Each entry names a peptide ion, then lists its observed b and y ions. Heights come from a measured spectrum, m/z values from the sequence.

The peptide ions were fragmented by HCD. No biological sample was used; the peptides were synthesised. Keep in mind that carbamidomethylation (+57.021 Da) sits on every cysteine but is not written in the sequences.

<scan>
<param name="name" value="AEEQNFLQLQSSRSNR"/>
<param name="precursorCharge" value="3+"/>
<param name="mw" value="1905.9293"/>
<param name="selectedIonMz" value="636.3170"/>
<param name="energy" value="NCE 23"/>
<moz>201.087 330.130 458.188 572.231 668.360 725.381 789.411 853.932 918.453</moz>
<rel_int>460 140 70 50 380 790 630 1000 40</rel_int>
<label>"b2" "b3" "b4" "b5" "y11++" "y12++" "y13++" "y14++" "y15++"</label>
</scan>

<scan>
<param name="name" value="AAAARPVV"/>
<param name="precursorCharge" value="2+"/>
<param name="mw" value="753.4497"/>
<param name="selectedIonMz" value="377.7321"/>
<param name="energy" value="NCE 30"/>
<moz>118.086 143.081 214.119 306.695 314.207 342.214 441.257 470.309 541.346 612.383 637.378 683.420</moz>
<rel_int>80 310 60 20 40 60 20 60 290 1000 30 160</rel_int>
<label>"y1" "b2" "b3" "y6++" "y3" "y7++" "b5" "y4" "y5" "y6" "b7" "y7"</label>
</scan>

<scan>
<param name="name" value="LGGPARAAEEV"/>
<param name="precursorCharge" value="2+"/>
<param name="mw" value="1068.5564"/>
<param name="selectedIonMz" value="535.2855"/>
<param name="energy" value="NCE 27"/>
<moz>118.086 171.113 228.134 247.129 347.703 376.171 412.225 421.722 450.233 476.746 478.743 518.246 552.325 623.362 674.347 694.399 745.384 823.442 842.437 899.458 952.485 956.480</moz>
<rel_int>585 390 159 244 85 134 256 293 329 927 85 110 122 85 73 402 85 1000 159 305 646 671</rel_int>
<label>"y1" "b2" "b3" "y2" "b8++" "y3" "b9++" "y8++" "y9++" "b10++" "y10++" "y5" "b6" "b7" "y6" "b8" "y7" "b9" "y8" "y9" "b10" "y10"</label>
</scan>

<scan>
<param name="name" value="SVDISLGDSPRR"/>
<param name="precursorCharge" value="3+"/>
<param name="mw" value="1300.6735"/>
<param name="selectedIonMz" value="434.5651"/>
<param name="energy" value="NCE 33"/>
<moz>175.119 187.108 214.640 258.156 302.135 315.670 344.180 400.722 428.273 444.238 500.780 515.305 558.294 607.828 630.332 687.353 800.437 887.469</moz>
<rel_int>180 280 10 670 160 20 70 120 30 550 610 200 1000 20 20 100 30 60</rel_int>
<label>"y1" "b2" "y3++" "y4++" "b3" "y5++" "y6++" "y7++" "y3" "y8++" "y9++" "y4" "y10++" "y11++" "y5" "y6" "y7" "y8"</label>
</scan>

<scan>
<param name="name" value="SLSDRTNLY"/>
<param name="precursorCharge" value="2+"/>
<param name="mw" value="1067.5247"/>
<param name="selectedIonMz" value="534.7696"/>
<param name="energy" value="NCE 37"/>
<moz>182.081 201.123 288.155 295.165 559.283 660.331 666.357 774.374 781.384 868.416 887.458 981.500</moz>
<rel_int>390 250 10 60 50 60 120 480 80 1000 80 20</rel_int>
<label>"y1" "b2" "b3" "y2" "b5" "b6" "y5" "b7" "y6" "y7" "b8" "y8"</label>
</scan>

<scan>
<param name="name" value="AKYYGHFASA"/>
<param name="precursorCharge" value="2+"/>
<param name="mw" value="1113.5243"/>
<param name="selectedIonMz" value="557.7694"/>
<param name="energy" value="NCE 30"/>
<moz>177.087 200.139 248.124 360.677 363.203 395.193 434.211 469.730 513.246 522.251 526.266 532.251 583.287 589.273 720.346 752.336 867.415 915.400 938.452 1043.495</moz>
<rel_int>480 880 90 170 350 80 360 330 230 330 80 160 30 320 340 390 200 1000 190 50</rel_int>
<label>"y2" "b2" "y3" "b6++" "b3" "y4" "b7++" "b8++" "b9++" "y9++" "b4" "y5" "b5" "y6" "b6" "y7" "b7" "y8" "b8" "y9"</label>
</scan>

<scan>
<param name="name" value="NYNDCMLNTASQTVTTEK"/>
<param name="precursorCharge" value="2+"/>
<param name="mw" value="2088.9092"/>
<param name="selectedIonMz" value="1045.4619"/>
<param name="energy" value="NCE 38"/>
<moz>147.113 276.155 278.114 377.203 392.156 478.251 507.183 577.319 678.367 806.425 893.457 964.495 1065.542 1179.585 1292.669</moz>
<rel_int>230 220 600 380 130 1000 230 300 370 120 420 280 290 310 160</rel_int>
<label>"y1" "y2" "b2" "y3" "b3" "y4" "b4" "y5" "y6" "y7" "y8" "y9" "y10" "y11" "y12"</label>
</scan>

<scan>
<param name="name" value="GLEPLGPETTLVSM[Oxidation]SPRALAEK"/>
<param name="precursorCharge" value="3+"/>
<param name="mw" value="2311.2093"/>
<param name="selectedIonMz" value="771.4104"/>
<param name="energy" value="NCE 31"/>
<moz>147.113 171.113 276.155 300.155 347.193 397.208 509.771 553.287 567.314 602.821 659.363 709.887 760.411 784.468 824.932 871.500 873.459 894.457 901.969 926.977 958.512 983.519 1007.038 1018.535 1071.559 1105.567 1204.635 1317.719</moz>
<rel_int>194 484 32 129 65 81 32 97 81 81 97 145 210 48 48 65 548 48 1000 32 242 48 839 81 32 177 113 48</rel_int>
<label>"y1" "b2" "y2" "b3" "y3" "b4" "y9++" "y10++" "b6" "y11++" "y12++" "y13++" "y14++" "y7" "y15++" "y8" "y16++" "b9" "y17++" "b18++" "y18++" "b19++" "y19++" "y9" "y20++" "y10" "y11" "y12"</label>
</scan>

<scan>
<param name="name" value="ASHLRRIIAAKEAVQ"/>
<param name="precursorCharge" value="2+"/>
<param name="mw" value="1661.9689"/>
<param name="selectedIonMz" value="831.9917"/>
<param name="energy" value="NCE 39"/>
<moz>147.076 246.145 296.135 417.756 509.817 565.320 609.383 673.904 709.423 758.957 1089.664</moz>
<rel_int>779 195 325 65 91 91 922 1000 520 286 493</rel_int>
<label>"y1" "y2" "b3" "b7++" "b9++" "b5" "b11++" "b12++" "b13++" "b14++" "b10"</label>
</scan>